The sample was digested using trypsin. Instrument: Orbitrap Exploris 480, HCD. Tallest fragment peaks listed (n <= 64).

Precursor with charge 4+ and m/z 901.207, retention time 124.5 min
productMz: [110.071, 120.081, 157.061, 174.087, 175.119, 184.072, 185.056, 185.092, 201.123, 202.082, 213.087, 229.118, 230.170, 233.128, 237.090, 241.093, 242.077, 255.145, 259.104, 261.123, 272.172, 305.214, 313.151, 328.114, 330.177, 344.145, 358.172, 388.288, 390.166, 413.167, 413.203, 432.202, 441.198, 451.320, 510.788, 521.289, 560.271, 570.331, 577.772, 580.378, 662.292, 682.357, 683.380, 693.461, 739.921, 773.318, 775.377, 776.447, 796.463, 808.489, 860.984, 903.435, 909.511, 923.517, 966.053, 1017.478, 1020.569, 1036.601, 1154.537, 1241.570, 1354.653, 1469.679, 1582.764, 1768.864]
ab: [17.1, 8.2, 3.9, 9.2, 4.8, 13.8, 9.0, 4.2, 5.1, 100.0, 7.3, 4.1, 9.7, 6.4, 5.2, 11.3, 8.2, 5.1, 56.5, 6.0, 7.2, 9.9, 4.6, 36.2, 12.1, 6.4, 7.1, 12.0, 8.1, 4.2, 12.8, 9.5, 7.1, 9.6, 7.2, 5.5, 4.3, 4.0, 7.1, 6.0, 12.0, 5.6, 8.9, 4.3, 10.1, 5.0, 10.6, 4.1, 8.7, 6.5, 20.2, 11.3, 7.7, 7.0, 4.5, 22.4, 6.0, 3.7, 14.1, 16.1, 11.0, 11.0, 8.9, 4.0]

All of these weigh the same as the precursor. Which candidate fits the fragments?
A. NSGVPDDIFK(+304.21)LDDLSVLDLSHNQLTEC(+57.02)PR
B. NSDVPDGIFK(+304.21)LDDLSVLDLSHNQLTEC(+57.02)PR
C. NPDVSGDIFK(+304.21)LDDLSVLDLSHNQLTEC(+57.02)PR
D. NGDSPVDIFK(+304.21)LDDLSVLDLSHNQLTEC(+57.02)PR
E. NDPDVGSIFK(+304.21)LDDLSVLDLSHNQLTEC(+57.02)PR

A.

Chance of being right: 99%
Fragment assignments:
| m/z | ion |
|---|---|
| 110.07 | H immonium |
| 120.08 | F immonium |
| 174.09 | a2 |
| 175.12 | y1 |
| 184.07 | b2-H2O |
| 185.06 | b2-NH3 |
| 185.09 | PD-CO internal |
| 201.12 | LS internal |
| 202.08 | b2 |
| 213.09 | PD internal |
| 229.12 | DI internal |
| 241.09 | b3-H2O |
| 242.08 | b3-NH3 |
| 255.15 | y2-NH3 |
| 259.10 | b3 |
| 272.17 | y2 |
| 305.21 | cleaved tag |
| 328.11 | PDD internal |
| 330.18 | a4 |
| 344.15 | DDI internal |
| 358.17 | b4 |
| 432.20 | y3 |
| 441.20 | PDDI internal |
| 577.77 | y9^2 |
| 580.38 | FK(+304.21) internal |
| 662.29 | y5 |
| 693.46 | IFK(+304.21) internal |
| 775.38 | y6 |
| 776.45 | K(+304.21)LDD internal |
| 808.49 | DIFK(+304.21) internal |
| 903.44 | y7 |
| 1017.48 | y8 |
| 1020.57 | PDDIFK(+304.21) internal |
| 1154.54 | y9 |
| 1241.57 | y10 |
| 1354.65 | y11 |
| 1469.68 | y12 |
| 1582.76 | y13 |
| 1768.86 | y15 |